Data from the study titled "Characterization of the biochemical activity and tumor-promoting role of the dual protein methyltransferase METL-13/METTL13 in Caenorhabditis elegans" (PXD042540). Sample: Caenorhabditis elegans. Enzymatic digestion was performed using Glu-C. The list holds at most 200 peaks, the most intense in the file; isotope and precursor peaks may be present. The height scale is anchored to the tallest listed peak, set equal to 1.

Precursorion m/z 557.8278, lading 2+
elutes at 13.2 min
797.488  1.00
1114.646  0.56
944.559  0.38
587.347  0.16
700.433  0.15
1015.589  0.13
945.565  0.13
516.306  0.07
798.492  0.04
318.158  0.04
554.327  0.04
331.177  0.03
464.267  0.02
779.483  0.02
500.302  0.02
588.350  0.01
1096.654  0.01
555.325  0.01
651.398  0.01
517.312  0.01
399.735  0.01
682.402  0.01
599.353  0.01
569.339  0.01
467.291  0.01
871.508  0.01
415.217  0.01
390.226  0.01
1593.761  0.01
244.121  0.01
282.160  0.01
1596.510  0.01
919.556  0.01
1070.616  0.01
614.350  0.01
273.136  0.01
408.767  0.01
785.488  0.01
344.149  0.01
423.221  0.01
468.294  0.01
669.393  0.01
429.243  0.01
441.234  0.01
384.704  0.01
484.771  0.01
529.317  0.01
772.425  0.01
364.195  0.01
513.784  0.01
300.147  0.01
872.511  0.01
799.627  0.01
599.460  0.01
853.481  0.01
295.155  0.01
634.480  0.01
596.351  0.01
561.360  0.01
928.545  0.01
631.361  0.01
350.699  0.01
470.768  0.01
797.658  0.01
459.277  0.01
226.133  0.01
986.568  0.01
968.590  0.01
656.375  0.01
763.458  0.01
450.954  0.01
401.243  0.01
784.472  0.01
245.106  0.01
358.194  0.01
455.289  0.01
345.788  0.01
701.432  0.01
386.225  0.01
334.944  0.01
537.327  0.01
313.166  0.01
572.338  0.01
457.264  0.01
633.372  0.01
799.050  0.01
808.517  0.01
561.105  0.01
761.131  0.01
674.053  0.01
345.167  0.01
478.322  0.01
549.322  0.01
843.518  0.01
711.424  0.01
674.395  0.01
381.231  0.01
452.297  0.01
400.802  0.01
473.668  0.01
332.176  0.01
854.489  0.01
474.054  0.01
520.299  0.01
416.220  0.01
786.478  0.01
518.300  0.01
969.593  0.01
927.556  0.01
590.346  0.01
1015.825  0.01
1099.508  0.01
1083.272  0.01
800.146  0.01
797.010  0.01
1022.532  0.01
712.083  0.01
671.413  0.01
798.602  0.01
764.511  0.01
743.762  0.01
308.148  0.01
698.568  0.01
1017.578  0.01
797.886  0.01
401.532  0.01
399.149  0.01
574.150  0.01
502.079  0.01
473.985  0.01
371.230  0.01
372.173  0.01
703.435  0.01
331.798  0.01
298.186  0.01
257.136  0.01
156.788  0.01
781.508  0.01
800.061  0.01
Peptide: VAFPIAGKSPK
Certainty: very likely, 90%
Modified residues: none; Chemical formula: C53H87N13O13; Theoretical neutral mass: 1113.6546 Da; Precursor error: -12.2 ppm; Explained intensity: 69%; Measured neutral mass: 1113.641 Da; Termini: one end was not made by the enzyme; Order taken from the database: none
Assignments: 464.267 (y(9)-NH3++), 484.771 (b(10)++), 516.306 (y(5)), 517.312 (y(5) isotope), 549.322 (p-NH3++), 554.327 (PIAGKS internal), 555.325 (PIAGKS internal isotope), 569.339 (y(6)-H2O), 587.347 (y(6)), 588.350 (y(6) isotope), 599.353 (b(6)), 656.375 (b(7)), 700.433 (y(7)), 701.432 (y(7) isotope), 779.483 (y(8)-H2O), 784.472 (b(8)), 797.488 (y(8)), 798.492 (y(8) isotope), 853.481 (b(9)-H2O), 854.489 (b(9)-H2O isotope), 871.508 (b(9)), 872.511 (b(9) isotope), 944.559 (y(9)), 945.565 (y(9) isotope), 1015.589 (y(10))